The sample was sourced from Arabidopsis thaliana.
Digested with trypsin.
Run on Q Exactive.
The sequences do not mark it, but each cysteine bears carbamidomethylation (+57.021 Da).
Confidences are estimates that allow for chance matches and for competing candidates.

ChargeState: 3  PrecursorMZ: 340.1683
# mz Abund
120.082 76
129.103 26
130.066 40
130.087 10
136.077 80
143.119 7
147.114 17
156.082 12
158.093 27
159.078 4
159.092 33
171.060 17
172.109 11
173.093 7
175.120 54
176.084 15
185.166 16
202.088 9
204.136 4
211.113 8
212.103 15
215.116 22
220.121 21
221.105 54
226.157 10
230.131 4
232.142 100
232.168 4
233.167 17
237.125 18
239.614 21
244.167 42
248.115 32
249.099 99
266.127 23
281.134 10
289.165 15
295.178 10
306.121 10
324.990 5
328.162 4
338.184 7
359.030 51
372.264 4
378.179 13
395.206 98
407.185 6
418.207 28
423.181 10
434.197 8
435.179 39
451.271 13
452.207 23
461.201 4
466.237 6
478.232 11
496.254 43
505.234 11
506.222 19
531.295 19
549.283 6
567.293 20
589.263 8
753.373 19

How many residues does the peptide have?
It contains 8 residues.

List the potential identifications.
QHWATYGR
Confidence: 99%

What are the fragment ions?
y2: 232.142
b2-NH3: 249.099
y3: 395.206
immonium Y: 136.077
y1: 175.120
y4: 496.254
b3-NH3: 435.179
immonium W: 159.092
b2-H2O: 248.115
y1-NH3: 158.093
b3: 452.207
b2: 266.127
y2-NH3: 215.116
y5: 567.293
y6: 753.373
b4-NH3: 506.222
y3-NH3: 378.179
b4-H2O: 505.234
b3-H2O: 434.197
internal AT: 173.093
y5-H2O: 549.283

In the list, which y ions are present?
y1, y2, y3, y4, y5 and y6.